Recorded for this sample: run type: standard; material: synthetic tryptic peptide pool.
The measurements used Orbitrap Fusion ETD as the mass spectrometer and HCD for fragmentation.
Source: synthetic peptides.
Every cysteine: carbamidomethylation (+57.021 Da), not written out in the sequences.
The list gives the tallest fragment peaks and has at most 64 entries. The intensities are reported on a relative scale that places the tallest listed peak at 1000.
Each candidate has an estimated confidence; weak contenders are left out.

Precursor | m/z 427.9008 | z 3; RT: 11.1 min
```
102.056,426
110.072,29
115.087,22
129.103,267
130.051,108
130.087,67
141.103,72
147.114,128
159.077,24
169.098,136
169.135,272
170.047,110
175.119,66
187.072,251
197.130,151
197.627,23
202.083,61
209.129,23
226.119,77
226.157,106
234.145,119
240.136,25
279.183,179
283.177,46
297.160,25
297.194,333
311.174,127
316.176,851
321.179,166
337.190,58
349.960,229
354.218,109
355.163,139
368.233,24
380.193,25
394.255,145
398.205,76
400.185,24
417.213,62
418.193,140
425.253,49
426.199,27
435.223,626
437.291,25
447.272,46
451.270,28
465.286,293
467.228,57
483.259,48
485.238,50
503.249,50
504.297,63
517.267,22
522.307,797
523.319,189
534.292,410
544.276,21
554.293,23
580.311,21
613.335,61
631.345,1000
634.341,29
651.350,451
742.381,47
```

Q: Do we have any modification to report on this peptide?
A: Modifications to report: none.

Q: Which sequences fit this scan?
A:
  KPAPAGEPVNSSK [confident, 99%]

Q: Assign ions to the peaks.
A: 102.06 = imm E; 129.10 = y1-H2O; 130.09 = y1-NH3; 141.10 = int PA-CO; 147.11 = y1; 159.08 = int GE-CO; 169.10 = int PA; 169.14 = int PV-CO; 187.07 = int GE; 197.13 = int PV; 197.63 = b4^2; 202.08 = int NS; 209.13 = b2-NH3; 226.12 = int PAG; 226.16 = b2; 234.15 = y2; 240.14 = int APA; 279.18 = b3-H2O; 297.16 = int APAG; 297.19 = b3; 311.17 = int PVN; 316.18 = y6^2; 321.18 = y3; 337.19 = int PAPA; 355.16 = int PAGE; 398.21 = int PVNS; 417.21 = y4-H2O; 418.19 = y4-NH3; 435.22 = y4; 437.29 = a5; 447.27 = b5-H2O; 465.29 = b5; 485.24 = int PVNSS; 504.30 = b6-H2O; 517.27 = y5-NH3; 522.31 = b6; 523.32 = b6+i; 534.29 = y5; 613.34 = y6-H2O; 631.35 = y6; 651.35 = b7; 742.38 = y7-H2O

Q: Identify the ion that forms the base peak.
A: The peak at m/z 631.345 is y6: the last 6 residues (PVNSSK), charge 1+.